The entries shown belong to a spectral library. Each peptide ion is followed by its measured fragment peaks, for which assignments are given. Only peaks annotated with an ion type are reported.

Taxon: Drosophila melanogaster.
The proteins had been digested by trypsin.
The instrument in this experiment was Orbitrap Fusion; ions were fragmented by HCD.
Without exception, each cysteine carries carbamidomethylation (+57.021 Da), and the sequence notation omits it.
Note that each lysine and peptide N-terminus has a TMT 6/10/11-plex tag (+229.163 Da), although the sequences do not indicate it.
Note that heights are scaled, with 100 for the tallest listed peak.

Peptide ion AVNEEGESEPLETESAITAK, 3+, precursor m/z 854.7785
1) 183.15: 46.8 = int(PL-28)
2) 187.07: 14.2 = int(EG)
3) 199.07: 16.4 = int(ES-18)
4) 211.14: 30.4 = int(PL)
5) 213.09: 13.0 = int(ET-18)
6) 217.08: 9.4 = int(ES)
7) 227.10: 6.1 = int(EP)
8) 230.17: 38.0 = cleaved tag
9) 231.10: 12.3 = int(ET)
10) 340.19: 25.2 = int(EPL)
11) 376.28: 58.3 = y1
12) 400.28: 14.7 = b2
13) 441.23: 14.5 = int(PLET)
14) 447.31: 52.6 = y2
15) 514.32: 16.7 = b3
16) 548.36: 100.0 = y3
17) 643.36: 20.0 = b4
18) 661.44: 50.1 = y4
19) 732.48: 19.7 = y5
20) 772.40: 38.2 = b5
21) 819.51: 43.8 = y6
22) 829.42: 14.7 = b6
23) 930.47: 7.7 = a7
24) 948.56: 8.5 = y7
25) 958.46: 41.2 = b7
26) 1027.49: 14.6 = b8-18
27) 1045.50: 31.0 = b8
28) 1049.60: 11.8 = y8
29) 1146.55: 22.1 = a9
30) 1156.53: 17.5 = b9-18
31) 1157.53: 23.1 = b9-18 13C
32) 1174.54: 77.4 = b9
Probability: 99%

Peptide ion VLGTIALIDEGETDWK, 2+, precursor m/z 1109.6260
1) 159.09: 7.5 = imm W
2) 230.17: 100.0 = cleaved tag
3) 245.08: 2.4 = int(DE)
4) 301.24: 26.0 = a1
5) 329.24: 50.5 = b1
6) 343.20: 2.8 = int(GTIA)
7) 376.28: 28.3 = y1
8) 414.33: 5.3 = a2
9) 431.14: 3.1 = int(DEGE)
10) 442.32: 22.7 = b2
11) 499.34: 17.1 = b3
12) 562.35: 72.6 = y2
13) 572.40: 9.9 = a4
14) 582.38: 9.8 = b4-18
15) 600.39: 41.1 = b4
16) 677.38: 8.2 = y3
17) 685.48: 9.2 = a5
18) 695.47: 8.0 = b5-18
19) 713.48: 21.3 = b5
20) 778.43: 11.6 = y4
21) 784.51: 34.2 = b6
22) 897.60: 22.4 = b7
23) 907.47: 4.0 = y5
24) 964.49: 9.0 = y6
25) 1010.68: 8.2 = b8
26) 1093.54: 12.4 = y7
27) 1101.12: 5.0 = prec-17^2
28) 1125.70: 8.0 = b9
29) 1126.71: 10.1 = b9 13C
30) 1208.56: 10.8 = y8
31) 1321.64: 9.5 = y9
32) 1505.77: 5.0 = y11
Probability: 99%

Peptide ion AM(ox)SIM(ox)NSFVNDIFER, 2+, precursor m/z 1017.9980
1) 120.08: 24.1 = imm F
2) 158.09: 8.6 = y1-17
3) 175.12: 64.4 = y1
4) 230.17: 100.0 = cleaved tag
5) 273.21: 37.4 = a1
6) 287.13: 7.7 = y2-17
7) 301.21: 40.1 = b1
8) 304.16: 5.9 = y2
9) 329.14: 6.1 = int(VND)
10) 384.24: 15.9 = b2-64
11) 434.20: 16.8 = y3-17
12) 448.24: 8.7 = b2
13) 451.23: 11.7 = y3
14) 471.28: 33.0 = b3-64
15) 507.28: 5.1 = a3
16) 564.31: 72.0 = y4
17) 584.36: 16.4 = b4-64
18) 620.36: 21.5 = a4
19) 648.36: 6.8 = b4
20) 679.34: 5.0 = y5
21) 793.38: 5.5 = y6
22) 892.45: 7.3 = y7
23) 1039.51: 8.2 = y8
24) 1040.52: 9.4 = y8 13C
25) 1126.55: 8.8 = y9
26) 1240.59: 8.3 = y10
27) 1323.62: 14.1 = y11-64
28) 1407.68: 5.6 = b11-64
29) 1408.68: 7.8 = b11-64 13C
30) 1436.71: 7.1 = y12-64
31) 1523.74: 5.9 = y13-64
Probability: 99%